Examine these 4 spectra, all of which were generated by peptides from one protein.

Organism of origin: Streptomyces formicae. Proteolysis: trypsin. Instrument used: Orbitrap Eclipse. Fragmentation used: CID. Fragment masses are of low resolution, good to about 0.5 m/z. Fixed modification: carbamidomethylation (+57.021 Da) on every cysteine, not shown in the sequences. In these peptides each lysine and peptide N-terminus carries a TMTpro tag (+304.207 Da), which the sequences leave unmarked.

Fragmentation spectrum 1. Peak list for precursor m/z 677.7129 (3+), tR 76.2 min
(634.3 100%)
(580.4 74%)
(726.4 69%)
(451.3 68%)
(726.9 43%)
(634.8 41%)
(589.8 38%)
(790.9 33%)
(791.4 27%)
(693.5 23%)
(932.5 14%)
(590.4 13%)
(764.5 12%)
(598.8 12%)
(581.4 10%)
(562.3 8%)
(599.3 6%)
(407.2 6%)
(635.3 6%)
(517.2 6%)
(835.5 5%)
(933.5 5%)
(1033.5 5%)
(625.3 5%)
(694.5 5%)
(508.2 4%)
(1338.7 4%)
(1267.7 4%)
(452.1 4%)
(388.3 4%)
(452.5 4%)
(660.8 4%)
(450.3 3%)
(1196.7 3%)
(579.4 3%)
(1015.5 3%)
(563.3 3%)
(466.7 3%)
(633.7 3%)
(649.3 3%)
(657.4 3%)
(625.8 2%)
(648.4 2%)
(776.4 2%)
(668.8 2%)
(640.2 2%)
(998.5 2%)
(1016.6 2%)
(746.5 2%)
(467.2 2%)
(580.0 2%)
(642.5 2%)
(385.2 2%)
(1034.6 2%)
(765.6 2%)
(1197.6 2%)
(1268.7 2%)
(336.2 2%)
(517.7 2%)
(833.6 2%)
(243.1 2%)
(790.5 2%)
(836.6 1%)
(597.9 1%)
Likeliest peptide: DLDGAGVTYAALEK
Assignment confidence: high
Close rivals: nothing close
Peak annotations:
ion	m/z
y_1 +K	451.3
y_2 +E	580.4
y_3 +L	693.5
y_4 +A	764.5
y_5 +A	835.5
y_6 +Y	998.5
b_3 +DLD	648.4
b_5 +GA	776.4
b_7 +GV	932.5
b_7++	466.7
b_8 +T	1033.5
b_8++	517.2
b_9 +Y	1196.7
b_9++	598.8
b_10 +A	1267.7
b_10++	634.3
b_11 +A	1338.7
b_12++ +L	726.4
b_13++ +E	790.9
y_2-H2O	562.3
b_8-H2O	1015.5
b_9-H2O++	589.8
b_10-H2O++	625.3
b_11-H2O++	660.8
y_2-H2O 13C	563.3
y_2 13C	581.4
y_3 13C	694.5
y_4 13C	765.6
y_5 13C	836.6
b_7 13C	933.5
b_8-H2O 13C	1016.6
b_8 13C	1034.6
b_9 13C	1197.6
b_10 13C	1268.7

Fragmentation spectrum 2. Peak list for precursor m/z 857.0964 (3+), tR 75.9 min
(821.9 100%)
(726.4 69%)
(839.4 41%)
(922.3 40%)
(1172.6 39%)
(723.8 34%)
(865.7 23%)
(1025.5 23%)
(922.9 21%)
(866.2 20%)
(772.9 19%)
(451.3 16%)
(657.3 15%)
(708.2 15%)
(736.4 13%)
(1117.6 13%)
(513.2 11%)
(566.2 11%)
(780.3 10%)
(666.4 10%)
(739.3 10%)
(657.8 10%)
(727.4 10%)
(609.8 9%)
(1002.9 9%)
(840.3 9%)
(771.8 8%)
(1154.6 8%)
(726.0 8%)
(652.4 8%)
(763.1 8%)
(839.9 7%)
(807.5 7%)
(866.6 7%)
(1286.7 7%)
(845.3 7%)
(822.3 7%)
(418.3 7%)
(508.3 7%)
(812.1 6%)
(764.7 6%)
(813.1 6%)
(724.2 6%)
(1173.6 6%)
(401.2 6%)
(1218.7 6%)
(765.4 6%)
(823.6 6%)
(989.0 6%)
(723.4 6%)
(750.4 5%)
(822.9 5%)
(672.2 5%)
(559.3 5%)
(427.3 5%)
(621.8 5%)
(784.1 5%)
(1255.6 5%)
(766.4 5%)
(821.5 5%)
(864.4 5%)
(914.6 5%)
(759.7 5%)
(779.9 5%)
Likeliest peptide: LAQDDPEVNEEWICDK
Assignment confidence: high
Close rivals: nothing close
Peak annotations:
ion	m/z
y_1 +K	451.3
y_2 +D	566.2
y_3 +C	726.4
y_4 +I	839.4
y_5 +W	1025.5
y_5++	513.2
b_1 +L	418.3
b_8	1172.6
b_9 +N	1286.7
b_11++ +EE	772.9
b_12++ +W	865.7
b_13++ +I	922.3
b_14++ +C	1002.9
y_4-H2O	821.5
b_10++ or y_3-H2O	708.2
y_3 13C	727.4
b_8 13C	1173.6

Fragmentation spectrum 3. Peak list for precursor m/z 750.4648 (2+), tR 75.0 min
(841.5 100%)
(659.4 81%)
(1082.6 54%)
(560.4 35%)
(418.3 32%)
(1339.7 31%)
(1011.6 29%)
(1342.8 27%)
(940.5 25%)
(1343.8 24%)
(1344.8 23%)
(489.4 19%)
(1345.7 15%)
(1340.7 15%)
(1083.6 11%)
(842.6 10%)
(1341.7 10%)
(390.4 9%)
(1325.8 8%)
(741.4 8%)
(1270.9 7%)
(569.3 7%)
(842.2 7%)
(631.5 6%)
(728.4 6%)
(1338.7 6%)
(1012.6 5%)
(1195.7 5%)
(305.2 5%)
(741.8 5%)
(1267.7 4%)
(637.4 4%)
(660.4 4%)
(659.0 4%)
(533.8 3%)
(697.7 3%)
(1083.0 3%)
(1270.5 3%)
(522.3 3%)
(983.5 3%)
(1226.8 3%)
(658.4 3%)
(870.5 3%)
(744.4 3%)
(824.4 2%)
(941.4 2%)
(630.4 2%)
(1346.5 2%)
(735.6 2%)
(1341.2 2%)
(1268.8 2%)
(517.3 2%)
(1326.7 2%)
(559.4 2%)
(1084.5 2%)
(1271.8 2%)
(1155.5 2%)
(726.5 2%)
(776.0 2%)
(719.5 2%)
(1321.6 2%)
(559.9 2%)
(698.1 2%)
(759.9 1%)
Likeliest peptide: LAAVPGGLTAAVR
Assignment confidence: high
Close rivals: nothing close
Peak annotations:
ion	m/z
y_5	517.3
y_6 +L	630.4
y_8 +GG	744.4
y_9 +P	841.5
y_10 +V	940.5
y_11 +A	1011.6
y_12 +A	1082.6
b_1 +L	418.3
b_2 +A	489.4
b_3 +A	560.4
b_4 +V	659.4
b_7 +PGG	870.5
b_11	1226.8
b_12 +V	1325.8
y_9-NH3	824.4
a_1	390.4
a_4	631.5
a_5	728.4
b_4 13C	660.4
y_10 13C	941.4
y_11 13C	1012.6
b_12 13C	1326.7

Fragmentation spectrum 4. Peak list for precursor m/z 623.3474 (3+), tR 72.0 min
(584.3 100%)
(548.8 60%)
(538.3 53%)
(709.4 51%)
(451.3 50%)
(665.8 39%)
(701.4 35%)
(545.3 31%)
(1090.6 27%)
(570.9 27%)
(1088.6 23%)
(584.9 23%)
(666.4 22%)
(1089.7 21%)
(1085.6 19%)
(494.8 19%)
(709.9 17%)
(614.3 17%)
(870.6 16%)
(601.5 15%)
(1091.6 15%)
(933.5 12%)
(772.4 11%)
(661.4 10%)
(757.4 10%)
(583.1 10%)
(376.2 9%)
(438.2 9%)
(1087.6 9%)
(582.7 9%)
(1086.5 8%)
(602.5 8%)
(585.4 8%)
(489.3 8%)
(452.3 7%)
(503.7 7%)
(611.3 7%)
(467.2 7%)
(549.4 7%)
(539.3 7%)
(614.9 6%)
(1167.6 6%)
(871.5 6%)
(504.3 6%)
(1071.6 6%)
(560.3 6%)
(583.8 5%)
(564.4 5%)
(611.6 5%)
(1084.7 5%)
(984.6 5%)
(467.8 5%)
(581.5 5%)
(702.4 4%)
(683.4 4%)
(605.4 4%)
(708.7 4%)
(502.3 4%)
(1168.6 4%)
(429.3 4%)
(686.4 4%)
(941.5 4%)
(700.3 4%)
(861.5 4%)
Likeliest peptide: LTVEDAYAYSK
Assignment confidence: high
Close rivals: nothing close
Peak annotations:
ion	m/z
y_1 +K	451.3
y_2 +S	538.3
y_3 +Y	701.4
y_4 +A	772.4
y_6++ +AY	503.7
b_6	933.5
b_6++	467.2
b_7++ +Y	548.8
b_8 +A	1167.6
b_8++	584.3
b_9++ +Y	665.8
b_10++ +S	709.4
y_3-H2O	683.4
y_6-H2O++	494.8
b_10-H2O++	700.3
y_1 13C	452.3
y_2 13C	539.3
y_3 13C	702.4
b_8 13C	1168.6

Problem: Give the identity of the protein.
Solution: NADH-quinone oxidoreductase (KY5_4713, A0A291QDF5).

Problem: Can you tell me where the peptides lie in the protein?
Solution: LAQDDPEVNEEWICDK (268-283), LTVEDAYAYSK (341-351), DLDGAGVTYAALEK (387-400), LAAVPGGLTAAVR (496-508).

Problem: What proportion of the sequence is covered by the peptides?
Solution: 54 of 837 amino acid residues (6%).